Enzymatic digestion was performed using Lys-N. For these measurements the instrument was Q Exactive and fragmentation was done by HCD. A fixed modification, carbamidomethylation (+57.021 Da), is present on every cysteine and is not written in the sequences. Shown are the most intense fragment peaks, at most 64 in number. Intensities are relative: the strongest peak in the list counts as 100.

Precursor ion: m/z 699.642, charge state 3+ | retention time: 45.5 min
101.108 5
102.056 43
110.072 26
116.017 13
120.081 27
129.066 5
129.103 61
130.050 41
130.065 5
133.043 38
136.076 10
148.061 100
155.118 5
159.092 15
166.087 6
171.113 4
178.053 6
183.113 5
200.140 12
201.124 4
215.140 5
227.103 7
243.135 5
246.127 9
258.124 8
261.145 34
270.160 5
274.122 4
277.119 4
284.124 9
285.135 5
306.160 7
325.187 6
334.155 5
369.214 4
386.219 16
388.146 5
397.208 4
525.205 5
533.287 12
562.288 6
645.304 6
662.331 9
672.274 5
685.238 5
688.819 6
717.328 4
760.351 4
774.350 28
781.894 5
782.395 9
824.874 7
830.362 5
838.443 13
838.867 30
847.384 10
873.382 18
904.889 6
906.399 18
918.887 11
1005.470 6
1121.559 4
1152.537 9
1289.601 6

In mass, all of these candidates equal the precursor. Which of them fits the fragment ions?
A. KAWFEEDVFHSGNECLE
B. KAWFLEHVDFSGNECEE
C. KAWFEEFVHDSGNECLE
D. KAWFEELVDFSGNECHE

Answer: A

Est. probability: 99%
Matched peaks:
mz,ion
148.061,y1
102.056,imm. E
130.050,y1-H2O
133.043,imm. C(cam)
261.145,y2
838.867,b14^2
774.350,b13^2
120.081,imm. F
110.072,imm. H
906.399,b7
386.219,b3
159.092,imm. W
200.140,b2
533.287,b4
918.887,b15^2
662.331,b5
1152.537,b9
246.127,int CL-CO
258.124,int AW
306.160,int WF-CO
1005.470,b8
645.304,b10^2
688.819,b11^2
1289.601,b10
388.146,int SGNE
830.362,b14-NH3^2
183.113,b2-NH3
243.135,y2-H2O
285.135,int FH
101.108,a1
334.155,int WF
277.119,int FE
717.328,b12^2
274.122,int CL